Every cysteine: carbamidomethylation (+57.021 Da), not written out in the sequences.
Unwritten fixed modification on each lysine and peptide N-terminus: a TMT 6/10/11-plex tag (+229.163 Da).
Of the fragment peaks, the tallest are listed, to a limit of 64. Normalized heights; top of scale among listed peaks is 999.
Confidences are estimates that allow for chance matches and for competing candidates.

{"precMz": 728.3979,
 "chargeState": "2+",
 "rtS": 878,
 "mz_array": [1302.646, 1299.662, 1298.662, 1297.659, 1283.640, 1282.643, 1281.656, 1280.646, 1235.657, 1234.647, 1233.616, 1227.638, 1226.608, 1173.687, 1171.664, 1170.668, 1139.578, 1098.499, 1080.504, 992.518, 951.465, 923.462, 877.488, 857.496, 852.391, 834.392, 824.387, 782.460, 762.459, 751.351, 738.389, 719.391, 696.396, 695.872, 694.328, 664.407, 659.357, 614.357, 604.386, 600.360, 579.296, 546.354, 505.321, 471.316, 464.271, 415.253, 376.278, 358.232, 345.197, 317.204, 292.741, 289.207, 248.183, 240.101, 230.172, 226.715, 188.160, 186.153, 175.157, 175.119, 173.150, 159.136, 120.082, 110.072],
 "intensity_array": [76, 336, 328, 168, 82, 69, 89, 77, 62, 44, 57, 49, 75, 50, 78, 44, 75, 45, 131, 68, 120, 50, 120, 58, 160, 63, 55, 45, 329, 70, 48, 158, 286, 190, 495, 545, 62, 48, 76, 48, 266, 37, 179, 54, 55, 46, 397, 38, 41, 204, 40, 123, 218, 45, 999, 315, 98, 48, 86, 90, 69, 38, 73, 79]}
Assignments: {"immonium F": 120.082, "cleaved tag": 230.172, "a(1)": 289.207, "b(1)": 317.204, "y(1)": 376.278, "b(2)": 464.271, "y(2)": 505.321, "b(3)": 579.296, "y(3)": 604.386, "b(4)": 694.328, "precursor-H2O++": 719.391, "b(5)": 751.351, "y(5)": 762.459, "b(6)-H2O": 834.392, "b(6)": 852.391, "y(6)": 877.488, "a(7)": 923.462, "b(7)": 951.465, "y(7)": 992.518, "b(8)": 1080.504, "y(8)": 1139.578}
ID: SFDDGTVEK [0.99]
Modifications: only the fixed ones | Molecular formula: C58[13C]8H104N12[15N]2O22 | Error: +10.6 ppm | Share of listed intensity explained: 49% | Backbone bonds with an ion: 8 of 8 | Precursor neutral mass: 1454.781 Da | Order not shown by the fragments: none

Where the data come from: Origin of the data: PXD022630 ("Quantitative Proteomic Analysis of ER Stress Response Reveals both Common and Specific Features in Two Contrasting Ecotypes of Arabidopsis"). Species sampled: Arabidopsis thaliana. The sample: material: whole seedlings. The digesting enzyme was trypsin. MS2 spectra: HCD, acquired on Q Exactive.